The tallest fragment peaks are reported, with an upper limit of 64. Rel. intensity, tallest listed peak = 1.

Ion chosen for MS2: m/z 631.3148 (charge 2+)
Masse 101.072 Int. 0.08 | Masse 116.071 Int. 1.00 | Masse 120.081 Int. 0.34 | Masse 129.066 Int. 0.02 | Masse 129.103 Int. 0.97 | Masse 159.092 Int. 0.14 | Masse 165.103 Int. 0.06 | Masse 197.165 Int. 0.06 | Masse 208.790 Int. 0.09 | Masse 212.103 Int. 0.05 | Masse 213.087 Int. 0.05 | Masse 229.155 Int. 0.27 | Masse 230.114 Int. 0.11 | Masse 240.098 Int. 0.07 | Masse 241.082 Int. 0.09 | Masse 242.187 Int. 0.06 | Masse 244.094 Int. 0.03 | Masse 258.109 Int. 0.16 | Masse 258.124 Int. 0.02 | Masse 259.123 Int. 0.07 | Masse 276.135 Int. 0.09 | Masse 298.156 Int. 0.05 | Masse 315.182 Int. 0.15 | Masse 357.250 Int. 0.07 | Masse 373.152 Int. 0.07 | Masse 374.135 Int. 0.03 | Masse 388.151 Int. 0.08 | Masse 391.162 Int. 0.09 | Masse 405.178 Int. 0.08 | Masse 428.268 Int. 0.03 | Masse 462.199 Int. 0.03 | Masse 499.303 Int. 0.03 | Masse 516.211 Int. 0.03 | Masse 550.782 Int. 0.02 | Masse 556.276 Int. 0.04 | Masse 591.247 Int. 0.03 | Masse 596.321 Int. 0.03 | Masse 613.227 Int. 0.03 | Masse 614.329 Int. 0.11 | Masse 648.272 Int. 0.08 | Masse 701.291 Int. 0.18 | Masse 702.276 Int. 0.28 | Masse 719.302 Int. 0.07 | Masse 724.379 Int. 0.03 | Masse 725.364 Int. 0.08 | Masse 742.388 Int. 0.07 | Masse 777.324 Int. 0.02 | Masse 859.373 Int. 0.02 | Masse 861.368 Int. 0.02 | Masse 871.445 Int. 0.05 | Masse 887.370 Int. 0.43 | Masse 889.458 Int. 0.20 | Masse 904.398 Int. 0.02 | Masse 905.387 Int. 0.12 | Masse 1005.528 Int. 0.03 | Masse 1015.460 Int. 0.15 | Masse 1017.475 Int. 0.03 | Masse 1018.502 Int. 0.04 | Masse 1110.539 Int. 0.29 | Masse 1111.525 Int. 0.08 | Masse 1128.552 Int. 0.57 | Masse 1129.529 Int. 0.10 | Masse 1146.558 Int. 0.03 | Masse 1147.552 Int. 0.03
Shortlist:
* QEFQDAWKLP	confident
Monoisotopic mass: 1260.6139 Da | Precursor mass error: +0.9 ppm | Intensity explained: 65% | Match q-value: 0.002 | Taxon: Homo sapiens
Assigned peaks:
  116.071 y1
  229.155 y2
  357.250 y3
  258.109 b2
  405.178 b3
  719.302 b6
  905.387 b7
  1146.558 b9
  240.098 b2-H2O
  241.082 b2-NH3
  388.151 b3-NH3
  516.211 b4-NH3
  701.291 b6-H2O
  702.276 b6-NH3
  887.370 b7-H2O
  1015.460 b8-H2O
  1128.552 b9-H2O
  1129.529 b9-NH3
  101.072 a1
  230.114 a2
  242.187 int(KL)
  244.094 int(QD)
  258.124 int(AW)
  276.135 int(FQ)
  315.182 int(WK)
  373.152 int(DAW)
  391.162 int(FQD)
  428.268 int(WKL)
  462.199 int(FQDA)
  499.303 int(AWKL)
  120.081 immonium F
  159.092 immonium W
  1147.552 b9 iso1

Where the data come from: Sample: Homo sapiens. Recorded for this sample: material: ovarian tumor tissue; clinical group: high-grade serous ovarian carcinoma; extract: MHC class I immunoprecipitated peptides (W6/32). Digestion: none; peptides measured without protease treatment. The experiment used Q Exactive HF as its mass spectrometer.